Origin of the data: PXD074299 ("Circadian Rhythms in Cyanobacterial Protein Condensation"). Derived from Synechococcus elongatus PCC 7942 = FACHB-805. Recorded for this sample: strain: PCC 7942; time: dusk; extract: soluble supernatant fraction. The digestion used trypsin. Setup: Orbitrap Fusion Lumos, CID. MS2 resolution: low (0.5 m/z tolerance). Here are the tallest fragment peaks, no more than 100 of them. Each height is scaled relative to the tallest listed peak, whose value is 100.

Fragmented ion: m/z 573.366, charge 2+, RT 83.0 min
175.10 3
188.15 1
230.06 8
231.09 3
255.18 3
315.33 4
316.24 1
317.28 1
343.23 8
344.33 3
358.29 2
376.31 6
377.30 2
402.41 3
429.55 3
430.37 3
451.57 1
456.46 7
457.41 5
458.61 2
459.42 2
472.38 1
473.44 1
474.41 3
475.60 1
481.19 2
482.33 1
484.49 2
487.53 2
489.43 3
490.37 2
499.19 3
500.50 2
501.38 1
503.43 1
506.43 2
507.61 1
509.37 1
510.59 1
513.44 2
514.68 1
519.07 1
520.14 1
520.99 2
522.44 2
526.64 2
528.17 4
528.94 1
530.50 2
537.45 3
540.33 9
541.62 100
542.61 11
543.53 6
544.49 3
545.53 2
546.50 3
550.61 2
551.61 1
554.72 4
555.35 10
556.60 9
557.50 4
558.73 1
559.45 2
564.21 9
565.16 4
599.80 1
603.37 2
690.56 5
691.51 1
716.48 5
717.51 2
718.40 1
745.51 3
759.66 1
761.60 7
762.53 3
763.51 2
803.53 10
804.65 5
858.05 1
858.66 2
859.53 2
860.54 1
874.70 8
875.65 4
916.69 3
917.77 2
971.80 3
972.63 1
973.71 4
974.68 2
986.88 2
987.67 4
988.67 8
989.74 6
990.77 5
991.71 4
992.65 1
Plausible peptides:
- (tmt)-ILFSAIPR: high
Formula: C52[13C]4H93N12[15N]O12
Cleavages seen: 4 of 7
Precursor neutral mass: 1144.717 Da
Stretches of unproven order: L2-A5
Explained peaks:
a1: 315.33
precursor-H2O++: 564.21
b5: 761.60
b5 isotope: 762.53
y7: 803.53
y7 isotope: 804.65
b6: 874.70
b6 isotope: 875.65
b7: 971.80
b7 isotope: 972.63